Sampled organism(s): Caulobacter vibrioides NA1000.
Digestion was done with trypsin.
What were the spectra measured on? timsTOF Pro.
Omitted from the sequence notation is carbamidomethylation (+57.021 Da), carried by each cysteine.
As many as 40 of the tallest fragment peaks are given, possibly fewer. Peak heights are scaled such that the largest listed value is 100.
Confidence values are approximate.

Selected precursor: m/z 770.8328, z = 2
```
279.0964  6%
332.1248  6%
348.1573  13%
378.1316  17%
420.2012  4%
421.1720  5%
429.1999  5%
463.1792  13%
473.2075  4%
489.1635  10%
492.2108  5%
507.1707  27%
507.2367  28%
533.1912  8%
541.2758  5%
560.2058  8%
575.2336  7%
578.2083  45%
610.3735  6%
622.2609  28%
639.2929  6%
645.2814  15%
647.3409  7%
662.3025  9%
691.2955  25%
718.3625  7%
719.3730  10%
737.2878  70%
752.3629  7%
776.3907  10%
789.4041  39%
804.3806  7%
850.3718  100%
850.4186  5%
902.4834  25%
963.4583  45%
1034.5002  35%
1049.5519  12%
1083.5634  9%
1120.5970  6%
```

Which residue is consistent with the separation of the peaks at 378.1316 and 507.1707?
Difference 129.0391, in line with glutamate (E) (residue mass 129.0426).

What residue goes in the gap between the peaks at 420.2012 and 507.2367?
That is a gap of 87.0355, so it matches serine (S) (residue mass 87.0320).

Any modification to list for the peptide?
Yes. Modification(s): deamidation on N8.

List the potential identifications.
DDFEALLN(deam)DSMGGR
Match confidence: very strong, 99%

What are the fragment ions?
348.1573: int FEA, 378.1316: b3, 420.2012: y4, 463.1792: int DFEA, 489.1635: b4-H2O, 507.1707: b4, 507.2367: y5, 560.2058: b5-H2O, 578.2083: b5, 622.2609: y6, 691.2955: b6, 737.2878: y7, 804.3806: b7, 850.3718: y8, 963.4583: y9, 1034.5002: y10

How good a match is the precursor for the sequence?
A theoretical m/z of 770.8328 puts the error at -0.1 ppm.

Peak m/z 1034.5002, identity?
m/z: 1034.5002 | Ion: y10 | Description: the last 10 residues (ALLNDSMGGR), charge 1+